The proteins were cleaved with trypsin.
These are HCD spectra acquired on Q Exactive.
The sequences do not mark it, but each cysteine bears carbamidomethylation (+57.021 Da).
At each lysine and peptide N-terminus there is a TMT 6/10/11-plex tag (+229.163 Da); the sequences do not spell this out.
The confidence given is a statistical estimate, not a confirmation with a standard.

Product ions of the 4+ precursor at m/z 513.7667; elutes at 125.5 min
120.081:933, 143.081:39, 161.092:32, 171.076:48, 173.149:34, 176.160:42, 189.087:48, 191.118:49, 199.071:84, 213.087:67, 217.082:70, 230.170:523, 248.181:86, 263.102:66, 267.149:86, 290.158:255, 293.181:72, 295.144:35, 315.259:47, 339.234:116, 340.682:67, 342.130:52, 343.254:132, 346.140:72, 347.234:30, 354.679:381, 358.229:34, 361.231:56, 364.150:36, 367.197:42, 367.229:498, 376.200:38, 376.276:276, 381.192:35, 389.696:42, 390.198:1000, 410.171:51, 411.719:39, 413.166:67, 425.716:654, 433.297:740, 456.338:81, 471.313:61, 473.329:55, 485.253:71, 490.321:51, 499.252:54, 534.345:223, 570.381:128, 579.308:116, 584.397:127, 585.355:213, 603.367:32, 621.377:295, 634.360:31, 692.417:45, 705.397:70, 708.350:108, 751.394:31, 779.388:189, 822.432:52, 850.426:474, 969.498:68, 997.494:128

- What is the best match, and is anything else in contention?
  {"HPDEAAFFDTASTGK": "99%"}

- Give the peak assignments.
  120.081 -> immonium F; 143.081 -> int(AA); 161.092 -> int(ST-CO); 171.076 -> int(ST-H2O); 189.087 -> int(ST); 199.071 -> int(DT-H2O); 213.087 -> int(PD); 217.082 -> int(DT); 230.170 -> whole tag; 263.102 -> int(FD); 267.149 -> int(FF-CO); 290.158 -> b3++; 295.144 -> int(FF); 339.234 -> a1; 342.130 -> int(PDE); 346.140 -> int(FDT-H2O); 354.679 -> b4++; 364.150 -> int(FDT); 367.229 -> b1; 376.276 -> y1; 381.192 -> b5-H2O++; 390.198 -> b5++; 410.171 -> int(FFD); 413.166 -> int(PDEA); 425.716 -> b6++; 433.297 -> y2; 499.252 -> b7++; 534.345 -> y3; 579.308 -> b3; 603.367 -> y4-H2O; 621.377 -> y4; 692.417 -> y5; 708.350 -> b4; 751.394 -> a5; 779.388 -> b5; 822.432 -> a6; 850.426 -> b6; 969.498 -> a7; 997.494 -> b7

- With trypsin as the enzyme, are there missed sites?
  No.

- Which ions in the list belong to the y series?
  y1, y2, y3, y4 and y5.

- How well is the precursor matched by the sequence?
  The m/z should be 513.7664 in theory, so the error is +0.5 ppm.